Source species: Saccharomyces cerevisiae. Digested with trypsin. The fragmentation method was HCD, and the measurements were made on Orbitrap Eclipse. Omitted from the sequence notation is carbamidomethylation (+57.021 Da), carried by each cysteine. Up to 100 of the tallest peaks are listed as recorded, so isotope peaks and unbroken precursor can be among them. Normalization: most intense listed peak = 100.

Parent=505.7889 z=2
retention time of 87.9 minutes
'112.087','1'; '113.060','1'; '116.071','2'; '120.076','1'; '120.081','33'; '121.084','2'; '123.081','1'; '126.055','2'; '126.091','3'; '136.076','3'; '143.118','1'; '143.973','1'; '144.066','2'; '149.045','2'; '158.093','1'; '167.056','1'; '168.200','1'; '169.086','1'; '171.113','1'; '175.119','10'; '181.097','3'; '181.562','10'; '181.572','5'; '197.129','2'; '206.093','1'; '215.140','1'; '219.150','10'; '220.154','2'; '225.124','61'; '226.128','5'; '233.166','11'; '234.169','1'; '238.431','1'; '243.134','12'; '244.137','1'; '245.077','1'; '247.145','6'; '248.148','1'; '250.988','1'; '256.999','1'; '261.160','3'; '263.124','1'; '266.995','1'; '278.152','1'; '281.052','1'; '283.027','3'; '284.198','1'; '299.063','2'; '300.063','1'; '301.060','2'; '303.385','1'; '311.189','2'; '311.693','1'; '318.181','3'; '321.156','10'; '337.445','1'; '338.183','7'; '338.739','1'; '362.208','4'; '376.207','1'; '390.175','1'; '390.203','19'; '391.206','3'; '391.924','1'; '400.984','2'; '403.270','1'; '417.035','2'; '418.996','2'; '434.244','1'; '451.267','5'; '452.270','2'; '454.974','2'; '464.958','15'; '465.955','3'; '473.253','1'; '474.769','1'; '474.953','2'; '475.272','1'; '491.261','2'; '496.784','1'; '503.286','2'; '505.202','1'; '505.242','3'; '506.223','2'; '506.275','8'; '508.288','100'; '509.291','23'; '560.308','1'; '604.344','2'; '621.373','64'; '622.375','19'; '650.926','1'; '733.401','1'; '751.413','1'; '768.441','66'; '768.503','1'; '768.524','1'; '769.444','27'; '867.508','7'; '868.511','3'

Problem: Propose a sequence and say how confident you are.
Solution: [Acetyl]-TVFLGIYR
ID confidence: 0.99

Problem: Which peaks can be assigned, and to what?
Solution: 175.12 (y1) | 338.18 (y2) | 451.27 (y3) | 508.29 (y4) | 621.37 (y5) | 311.19 (y5^2+) | 768.44 (y6) | 867.51 (y7) | 144.07 (b1) | 243.13 (b2) | 390.20 (b3) | 503.29 (b4) | 560.31 (b5) | 158.09 (y1-17) | 321.16 (y2-17) | 434.24 (y3-17) | 491.26 (y4-17) | 604.34 (y5-17) | 751.41 (y6-17) | 376.21 (y6-17^2+) | 225.12 (b2-18) | 116.07 (a1) | 215.14 (a2) | 362.21 (a3) | 496.78 (p-18^2+) | 143.12 (LG-28 internal) | 171.11 (LG internal) | 219.15 (VF-28 internal) | 233.17 (FL-28 internal) | 247.15 (VF internal) | 261.16 (FL internal) | 284.20 (LGI internal) | 318.18 (FLG internal) | 112.09 (immonium R-17) | 120.08 (immonium F) | 136.08 (immonium Y) | 121.08 (immonium F isotope) | 220.15 (VF-28 internal isotope) | 226.13 (b2-18 isotope) | 234.17 (FL-28 internal isotope) | 244.14 (b2 isotope) | 248.15 (VF internal isotope) | 311.69 (y5^2+ isotope) | 391.21 (b3 isotope) | 452.27 (y3 isotope) | 509.29 (y4 isotope) | 622.38 (y5 isotope) | 769.44 (y6 isotope) | 868.51 (y7 isotope)

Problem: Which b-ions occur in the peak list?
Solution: b1, b2, b3, b4 and b5.